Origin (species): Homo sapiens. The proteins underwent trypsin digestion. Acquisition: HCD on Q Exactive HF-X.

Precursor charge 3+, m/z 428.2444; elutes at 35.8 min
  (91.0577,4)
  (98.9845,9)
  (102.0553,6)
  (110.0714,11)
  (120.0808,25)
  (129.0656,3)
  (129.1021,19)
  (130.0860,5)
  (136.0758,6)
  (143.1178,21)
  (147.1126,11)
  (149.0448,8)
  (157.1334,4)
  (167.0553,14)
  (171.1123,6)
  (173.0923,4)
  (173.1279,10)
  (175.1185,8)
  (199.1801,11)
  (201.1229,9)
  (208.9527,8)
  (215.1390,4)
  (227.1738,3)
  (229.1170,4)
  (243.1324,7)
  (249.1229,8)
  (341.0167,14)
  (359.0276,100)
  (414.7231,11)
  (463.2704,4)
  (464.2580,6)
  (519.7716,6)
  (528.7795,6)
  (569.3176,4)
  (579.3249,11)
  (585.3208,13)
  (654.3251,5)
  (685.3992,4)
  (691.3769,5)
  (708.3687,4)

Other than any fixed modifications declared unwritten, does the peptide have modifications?
The answer is no.

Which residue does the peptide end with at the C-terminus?
The residue is lysine (K).

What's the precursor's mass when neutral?
1281.711 Da, obtained as 3 × (m/z − 1.00728).

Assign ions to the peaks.
- y1+ +K, 147.1126
- y4+ +KGM, 463.2704
- y6+ +ID, 691.3769
- y7++ +H, 414.7231
- y8++ +V, 464.2580
- y9++ +E, 528.7795
- y10++ +L, 585.3208
- b2+ +IL, 227.1738
- y1-H2O+, 129.1021
- y1-NH3+, 130.0860
- y9-H2O++, 519.7716
- a2+, 199.1801
- immonium E, 102.0553
- immonium H, 110.0714

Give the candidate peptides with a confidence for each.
{"ILEVHIDKGMK": "confident, 98%"}

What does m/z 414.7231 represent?
That's y7++ at m/z 414.7231, in other words the last 7 residues (HIDKGMK), charge 2+.

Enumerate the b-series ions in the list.
b2.

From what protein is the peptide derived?
DnaJ homolog subfamily A member 1 (DNAJA1, P31689), residues 207 to 217.

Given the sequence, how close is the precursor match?
By calculation the m/z is 428.2444, which means an error of -0.1 ppm.